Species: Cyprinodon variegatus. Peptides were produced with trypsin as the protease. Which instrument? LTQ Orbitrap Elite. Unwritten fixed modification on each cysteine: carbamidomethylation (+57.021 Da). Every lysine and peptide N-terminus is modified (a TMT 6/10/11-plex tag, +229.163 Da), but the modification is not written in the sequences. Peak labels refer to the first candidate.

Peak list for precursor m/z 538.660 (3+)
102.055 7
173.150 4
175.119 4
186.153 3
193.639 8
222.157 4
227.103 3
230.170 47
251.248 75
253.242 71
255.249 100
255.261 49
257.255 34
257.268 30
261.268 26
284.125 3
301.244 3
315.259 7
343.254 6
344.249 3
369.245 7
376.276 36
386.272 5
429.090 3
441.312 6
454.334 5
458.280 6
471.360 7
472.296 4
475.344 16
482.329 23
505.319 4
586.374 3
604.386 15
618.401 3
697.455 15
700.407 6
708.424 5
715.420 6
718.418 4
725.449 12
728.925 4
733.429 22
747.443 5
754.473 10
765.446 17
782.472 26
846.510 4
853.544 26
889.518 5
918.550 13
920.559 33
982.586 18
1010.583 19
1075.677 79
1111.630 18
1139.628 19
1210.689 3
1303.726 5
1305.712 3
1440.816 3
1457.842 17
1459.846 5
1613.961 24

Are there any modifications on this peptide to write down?
No reportable modification.

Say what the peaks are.
y1 (376.28), y2 (475.34), y3 (604.39), y4 (733.43), y6 (889.52), b1 (386.27), b1^2 (193.64), b4 (725.45), b5 (782.47), b7 (1010.58), b8 (1139.63), y3-18 (586.37), y4-18 (715.42), y9-18 (1210.69), b2-17 (482.33), b4-17 (708.42), b5-17 (765.45), a2 (471.36), a4 (697.46), a5 (754.47), a7 (982.59), a8 (1111.63), parent (1613.96), internal-PEG (284.13), imm. E (102.06), intact tag (230.17)

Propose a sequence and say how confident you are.
RLPEGVEEVK, probability 99%

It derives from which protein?
Glyoxylate reductase/hydroxypyruvate reductase (A0A3Q2E2E1), residues 127 to 136.

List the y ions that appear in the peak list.
y1, y2, y3, y4 and y6.